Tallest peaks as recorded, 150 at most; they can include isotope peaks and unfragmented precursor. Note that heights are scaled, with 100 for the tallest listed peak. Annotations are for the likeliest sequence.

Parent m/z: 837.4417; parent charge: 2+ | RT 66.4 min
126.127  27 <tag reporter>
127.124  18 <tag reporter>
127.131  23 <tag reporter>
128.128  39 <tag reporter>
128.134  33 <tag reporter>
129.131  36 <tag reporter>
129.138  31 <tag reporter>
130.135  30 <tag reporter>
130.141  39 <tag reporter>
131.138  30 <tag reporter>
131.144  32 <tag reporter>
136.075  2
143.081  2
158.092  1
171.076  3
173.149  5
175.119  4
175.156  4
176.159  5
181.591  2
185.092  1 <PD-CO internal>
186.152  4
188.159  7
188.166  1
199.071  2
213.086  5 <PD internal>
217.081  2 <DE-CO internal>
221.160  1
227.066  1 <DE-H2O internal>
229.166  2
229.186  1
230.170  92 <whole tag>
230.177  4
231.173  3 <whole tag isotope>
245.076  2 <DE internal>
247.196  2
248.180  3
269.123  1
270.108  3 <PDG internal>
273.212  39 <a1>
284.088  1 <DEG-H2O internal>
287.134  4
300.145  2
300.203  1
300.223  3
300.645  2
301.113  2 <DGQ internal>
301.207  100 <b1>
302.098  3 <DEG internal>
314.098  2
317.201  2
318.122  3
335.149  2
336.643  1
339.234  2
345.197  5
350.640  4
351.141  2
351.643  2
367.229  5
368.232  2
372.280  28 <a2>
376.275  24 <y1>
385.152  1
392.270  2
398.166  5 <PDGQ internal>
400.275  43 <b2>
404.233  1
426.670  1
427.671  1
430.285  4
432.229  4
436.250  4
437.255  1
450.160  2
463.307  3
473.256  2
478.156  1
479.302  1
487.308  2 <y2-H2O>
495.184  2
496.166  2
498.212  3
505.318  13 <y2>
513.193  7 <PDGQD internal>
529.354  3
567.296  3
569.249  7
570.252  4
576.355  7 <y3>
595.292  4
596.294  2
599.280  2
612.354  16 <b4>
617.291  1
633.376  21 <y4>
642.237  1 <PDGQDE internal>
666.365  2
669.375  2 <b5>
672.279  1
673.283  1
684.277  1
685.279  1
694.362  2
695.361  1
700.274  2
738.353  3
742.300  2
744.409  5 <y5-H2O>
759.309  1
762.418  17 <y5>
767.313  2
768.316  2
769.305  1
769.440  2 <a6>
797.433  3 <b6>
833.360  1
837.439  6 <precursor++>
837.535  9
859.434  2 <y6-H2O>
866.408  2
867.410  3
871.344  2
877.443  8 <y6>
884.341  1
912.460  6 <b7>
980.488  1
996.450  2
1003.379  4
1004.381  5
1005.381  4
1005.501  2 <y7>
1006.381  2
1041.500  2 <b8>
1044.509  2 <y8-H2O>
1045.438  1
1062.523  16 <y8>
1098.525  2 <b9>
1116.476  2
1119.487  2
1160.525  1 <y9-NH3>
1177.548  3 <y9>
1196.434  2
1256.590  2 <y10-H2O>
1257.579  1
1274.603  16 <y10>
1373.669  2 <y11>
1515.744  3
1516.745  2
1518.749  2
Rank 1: (+229.16)-AVPDGQDEGAEK(+229.16) (99%)
Mods: a TMT 6/10/11-plex tag on the N-terminus and a TMT 6/10/11-plex tag on K12
Elemental formula: C65[13C]8H118N16[15N]2O26
Calculated mass: 1672.8674 Da
Precursor error: +0.9 ppm
Share of listed intensity explained: 78%
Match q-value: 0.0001
Precursor neutral mass: 1672.869 Da
Stretches of unproven order: none

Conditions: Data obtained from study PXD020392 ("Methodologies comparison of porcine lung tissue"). The biological source of the sample is Sus scrofa domesticus. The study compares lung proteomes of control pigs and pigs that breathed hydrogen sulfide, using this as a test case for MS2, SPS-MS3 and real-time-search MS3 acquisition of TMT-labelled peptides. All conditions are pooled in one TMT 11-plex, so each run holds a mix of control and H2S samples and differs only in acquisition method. Sample details: material: lung tissue; tmt mix: control and hydrogen sulfide inhalation lung samples; fraction: fraction 4. Digestion: trypsin. Tandem mass spectra were obtained on Orbitrap Fusion Lumos by means of HCD fragmentation.